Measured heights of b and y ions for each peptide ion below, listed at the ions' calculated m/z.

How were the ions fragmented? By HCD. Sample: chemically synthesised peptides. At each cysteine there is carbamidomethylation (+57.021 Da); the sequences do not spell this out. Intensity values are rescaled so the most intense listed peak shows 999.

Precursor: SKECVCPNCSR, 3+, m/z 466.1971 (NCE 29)
173.0921	4	b3++
175.1190	43	y1
216.1343	49	b2
253.1074	6	b4++
262.1510	43	y2
302.6416	25	b5++
317.1423	196	y5++
345.1768	29	b3
382.6569	6	b6++
397.1576	57	y6++
422.1816	131	y3
505.2075	145	b4
536.2245	142	y4
604.2759	226	b5
633.2773	999	y5
655.2759	7	y10++
764.3066	43	b6
793.3080	82	y6

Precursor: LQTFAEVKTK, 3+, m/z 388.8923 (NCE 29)
147.1128	194	y1
238.1656	137	y4++
242.1499	320	b2
248.1605	212	y2
338.2054	73	y6++
343.1976	44	b3
376.2554	230	y3
411.7396	305	y7++
462.2635	469	y8++
475.3239	260	y4
490.2660	56	b4
526.2928	141	y9++
604.3665	373	y5
675.4036	999	y6
822.4720	178	y7

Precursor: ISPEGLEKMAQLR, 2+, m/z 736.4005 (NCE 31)
175.1190	80	y1
201.1234	52	b2
288.2030	10	y2
487.2987	36	y4
523.2948	77	y9++
587.8161	44	y10++
597.3243	13	b6
618.3392	98	y5
636.3425	999	y11++
649.3447	11	b12++
679.8585	305	y12++
746.4341	76	y6
875.4767	100	y7
988.5608	14	y8
1045.5823	94	y9
1174.6249	33	y10
1271.6776	73	y11

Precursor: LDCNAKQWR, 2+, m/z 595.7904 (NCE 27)
175.1190	98	y1
229.1183	70	b2
361.1983	149	y2
389.1489	72	b3
401.7196	32	y6++
481.7349	999	y7++
489.2568	207	y3
503.1919	35	b4
539.2484	459	y8++
574.2290	87	b5
617.3518	188	y4
688.3889	145	y5
702.3239	27	b6
802.4318	150	y6
830.3825	55	b7
962.4625	118	y7
1016.4619	45	b8
1077.4894	53	y8

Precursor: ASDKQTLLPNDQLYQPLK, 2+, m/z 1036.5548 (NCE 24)
147.1128	11	y1
357.2496	211	y3
402.1983	57	b4
485.3082	21	y4
530.2569	121	b5
631.3046	84	b6
648.3715	33	y5
744.3887	230	b7
857.4727	677	b8
889.5142	100	y7
900.0067	67	y15++
954.5255	22	b9
963.5020	25	b17++
1183.5953	73	b11
1215.6368	999	y10
1328.7208	300	y11
1424.7380	27	b13
1441.8049	106	y12
1542.8527	99	y13
1587.8013	31	b14
1670.9113	34	y14
1715.8599	88	b15

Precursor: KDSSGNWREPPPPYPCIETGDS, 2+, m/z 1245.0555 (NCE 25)
589.2576	56	b6
806.3812	65	b14++
878.3560	652	y8
931.4380	142	b8
934.9229	111	b16++
991.4649	348	b17++
1055.9862	444	b18++
1060.4806	570	b9
1106.5100	264	b19++
1123.4946	151	y20++
1135.0208	100	b20++
1138.4722	73	y10
1157.5334	150	b10
1192.5342	999	b21++
1235.5249	188	y11
1254.5862	93	b11
1332.5776	103	y12
1429.6304	174	y13
1611.7550	65	b14

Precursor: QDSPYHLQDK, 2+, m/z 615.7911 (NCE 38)
147.1128	749	y1
244.0928	555	b2
262.1397	999	y2
320.6743	140	y5++
331.1248	166	b3
390.1983	423	y3
402.2060	34	y6++
450.7323	251	y7++
494.2484	387	y8++
503.2824	832	y4
542.7383	27	b9++
640.3413	816	y5
803.4046	406	y6
841.3839	210	b7
900.4574	444	y7
987.4894	233	y8
1102.5164	80	y9

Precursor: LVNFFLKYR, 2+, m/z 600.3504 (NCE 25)
175.1190	66	y1
213.1598	320	b2
327.2027	233	b3
338.1823	137	y2
363.7185	15	y5++
437.2527	46	y6++
466.2773	119	y3
474.2711	78	b4
494.2742	999	y7++
543.8083	341	y8++
579.3613	224	y4
621.3395	50	b5
726.4297	372	y5
734.4236	41	b6
862.5186	12	b7
873.4981	241	y6
987.5411	693	y7
1025.5819	39	b8
1086.6095	31	y8

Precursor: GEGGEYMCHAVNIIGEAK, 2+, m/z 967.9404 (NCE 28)
147.1128	225	y1
218.1499	843	y2
404.2140	999	y4
517.2980	563	y5
744.4250	265	y7
753.3656	491	y13++
843.4935	258	y8
874.9084	859	y16++
914.5306	480	y9
1021.3502	203	b9
1051.5895	557	y10
1092.3873	308	b10
1191.4558	510	b11
1342.6606	223	y12
1531.6669	544	b14

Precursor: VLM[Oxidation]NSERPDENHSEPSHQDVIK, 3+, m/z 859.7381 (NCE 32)
147.1128	458	y1
213.1598	325	b2
260.1969	262	y2
359.2653	231	y3
360.1952	121	b3
570.2882	125	y10++
602.3508	130	y5
719.8226	166	b12++
760.3604	204	y13++
763.3386	166	b13++
827.8599	433	b14++
846.4138	117	b7
919.9023	117	b16++
923.4945	999	y8
944.4508	115	y16++
1052.5371	304	y9
1109.5096	131	y19++
1109.9745	797	b19++
1139.5691	665	y10
1159.5088	174	b20++
1183.0273	173	y20++
1301.5791	291	b11

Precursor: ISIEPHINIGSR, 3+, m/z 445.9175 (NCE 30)
175.1190	24	y1
201.1234	245	b2
262.1510	5	y2
319.1725	59	y3
339.1845	5	b6++
398.7249	338	y7++
432.2565	42	y4
447.2512	999	y8++
511.7725	55	y9++
540.3028	32	b5
546.2994	228	y5
568.3146	43	y10++
611.8306	264	y11++
659.3835	296	y6
677.3617	15	b6
796.4424	117	y7
893.4952	381	y8
1022.5378	62	y9

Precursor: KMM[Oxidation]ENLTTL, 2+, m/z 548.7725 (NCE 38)
132.1019	506	y1
233.1496	999	y2
325.6355	53	b5++
334.1973	32	y3
407.1781	100	b3
432.7013	32	b7++
536.2207	198	b4
650.2637	934	b5
763.3477	269	b6
864.3954	57	b7

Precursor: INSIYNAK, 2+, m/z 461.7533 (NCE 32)
147.1128	107	y1
218.1499	267	y2
228.1343	347	b2
304.6738	5	y5++
315.1663	435	b3
332.1928	447	y3
348.1898	4	y6++
495.2562	999	y4
591.3137	16	b5
608.3402	227	y5
695.3723	915	y6
705.3566	46	b6
809.4152	765	y7

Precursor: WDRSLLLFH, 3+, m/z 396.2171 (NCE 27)
156.0768	999	y1
265.1603	39	y4++
303.1452	279	y2
416.2292	238	y3
443.2689	89	y7++
500.7823	820	y8++
529.3133	154	y4
545.2466	33	b4
658.3307	107	b5
729.4294	21	y6
771.4148	32	b6